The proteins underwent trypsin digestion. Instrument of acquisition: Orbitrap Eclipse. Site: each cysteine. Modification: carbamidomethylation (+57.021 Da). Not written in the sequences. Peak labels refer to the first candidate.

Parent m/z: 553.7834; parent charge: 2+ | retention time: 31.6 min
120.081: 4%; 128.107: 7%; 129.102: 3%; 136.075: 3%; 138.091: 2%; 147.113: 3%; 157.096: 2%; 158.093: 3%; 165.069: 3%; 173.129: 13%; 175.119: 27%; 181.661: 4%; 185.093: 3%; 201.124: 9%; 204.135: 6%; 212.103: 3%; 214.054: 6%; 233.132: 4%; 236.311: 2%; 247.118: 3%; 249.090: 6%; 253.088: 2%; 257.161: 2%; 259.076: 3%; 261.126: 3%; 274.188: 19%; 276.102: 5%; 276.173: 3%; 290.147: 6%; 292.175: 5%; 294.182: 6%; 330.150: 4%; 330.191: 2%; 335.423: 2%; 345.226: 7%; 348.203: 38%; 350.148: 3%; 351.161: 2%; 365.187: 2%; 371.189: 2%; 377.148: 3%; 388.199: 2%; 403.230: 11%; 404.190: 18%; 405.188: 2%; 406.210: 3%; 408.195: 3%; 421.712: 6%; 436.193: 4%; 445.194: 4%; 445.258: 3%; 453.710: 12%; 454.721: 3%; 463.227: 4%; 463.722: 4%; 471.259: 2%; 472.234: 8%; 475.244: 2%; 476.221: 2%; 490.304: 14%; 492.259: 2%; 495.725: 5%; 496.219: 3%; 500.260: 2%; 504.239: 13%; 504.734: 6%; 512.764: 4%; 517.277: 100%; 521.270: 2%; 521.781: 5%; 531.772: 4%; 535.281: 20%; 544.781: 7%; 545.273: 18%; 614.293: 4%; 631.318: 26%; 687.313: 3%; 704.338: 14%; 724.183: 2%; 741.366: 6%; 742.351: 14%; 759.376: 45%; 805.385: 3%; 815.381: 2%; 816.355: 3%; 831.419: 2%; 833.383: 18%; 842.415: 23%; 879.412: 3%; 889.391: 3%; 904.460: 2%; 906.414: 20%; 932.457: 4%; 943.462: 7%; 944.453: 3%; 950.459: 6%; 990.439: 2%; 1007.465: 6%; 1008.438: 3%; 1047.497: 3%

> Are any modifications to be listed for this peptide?
Modifications to report: none.

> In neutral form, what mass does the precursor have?
First m/z − 1.00728, then × 2: 1105.552 Da.

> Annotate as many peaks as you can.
{"y1": 175.119, "y2": 274.188, "y3": 403.230, "y8": 950.459, "b4": 492.259, "b6": 704.338, "b7": 833.383, "b8": 932.457, "y1-NH3": 158.093, "y2-NH3": 257.161, "b6-NH3": 687.313, "b7-NH3": 816.355, "a7": 805.385, "a8": 904.460, "p-H2O^2": 544.781, "p-NH3^2": 545.273, "Y immonium": 136.075}

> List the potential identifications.
RAYTPDEVR (99%)
Probable second peptide in the scan: VTM(+15.99)QNLNDR/2 at m/z 553.77, with b2 201.124, y2 290.147, y3 404.190, b4 476.221, y4 517.277, y5 631.318, y6 759.376, y7 906.414, y8 1007.465